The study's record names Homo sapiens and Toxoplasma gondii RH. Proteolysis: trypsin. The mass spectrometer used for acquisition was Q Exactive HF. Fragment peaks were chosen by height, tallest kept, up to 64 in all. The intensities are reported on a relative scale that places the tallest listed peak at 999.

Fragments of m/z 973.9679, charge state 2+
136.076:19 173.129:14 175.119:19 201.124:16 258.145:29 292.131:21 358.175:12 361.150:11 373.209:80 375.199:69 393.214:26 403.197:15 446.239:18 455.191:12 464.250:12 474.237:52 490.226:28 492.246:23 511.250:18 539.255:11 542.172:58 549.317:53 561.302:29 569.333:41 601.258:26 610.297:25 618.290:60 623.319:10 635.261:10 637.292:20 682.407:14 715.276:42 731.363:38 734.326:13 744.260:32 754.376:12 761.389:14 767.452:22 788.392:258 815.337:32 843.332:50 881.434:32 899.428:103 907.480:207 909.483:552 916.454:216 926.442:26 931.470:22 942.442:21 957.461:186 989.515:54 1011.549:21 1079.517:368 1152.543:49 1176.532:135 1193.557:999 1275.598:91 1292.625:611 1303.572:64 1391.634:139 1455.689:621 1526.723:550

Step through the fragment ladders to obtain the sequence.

The precursor sits at m/z 973.9679 with charge 2+, so the neutral mass is 1945.921 Da.

y series, read from the C-terminus, beginning at water plus a proton (19.018):
y1 175.119: +156.101 = R
y3 375.199: +200.080 = a gap consistent with A + E
y4 490.226: +115.027 = D
y5 618.290: +128.064 = Q
y6 731.363: +113.073 = L/I
y7 788.392: +57.029 = G
y8 916.454: +128.062 = Q
y9 1079.517: +163.063 = Y
y10 1193.557: +114.040 = N
y11 1292.625: +99.068 = V
y12 1455.689: +163.064 = Y
y13 1526.723: +71.034 = A
Subtract the last y ion from the whole peptide (MH+): 420.21 = a stretch of undetermined residues

Starting from a proton (1.007), the b series reads from the N-terminus:
b2 201.124: +200.117 = a gap consistent with L/I + S, or T + V
b3 258.145: +57.021 = G
b5 492.246: +234.101 = a gap consistent with A + Y, or F + S, or H + P
b7 754.376: +262.130 = a gap consistent with V + Y

Given the precursor mass, the b ion at 258.145 and the y ion at 1526.723 break bonds that are 163.07 apart: Y

Result: <gap 200.117>GYAYVNYQGLQD<gap 200.080>R, incomplete where a mass is shown. Each L may be isoleucine.

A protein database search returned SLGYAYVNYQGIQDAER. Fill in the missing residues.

- SL: calculated 200.116, observed 200.117
- AE: calculated 200.080, observed 200.080
Total: 1945.917 Da calculated, 1945.921 Da from the precursor.

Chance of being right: 0.99
Annotation:
175.119 y1
375.199 y3
490.226 y4
618.290 y5
731.363 y6
788.392 y7
916.454 y8
1079.517 y9
1193.557 y10
1292.625 y11
1455.689 y12
1526.723 y13
201.124 b2
258.145 b3
492.246 b5
754.376 b7
358.175 y3-NH3
601.258 y5-NH3
899.428 y8-NH3
1176.532 y10-NH3
1275.598 y11-NH3
403.197 b4-H2O
474.237 b5-H2O
173.129 a2
464.250 a5
292.131 internal YQ
455.191 internal GYAY
136.076 immonium Y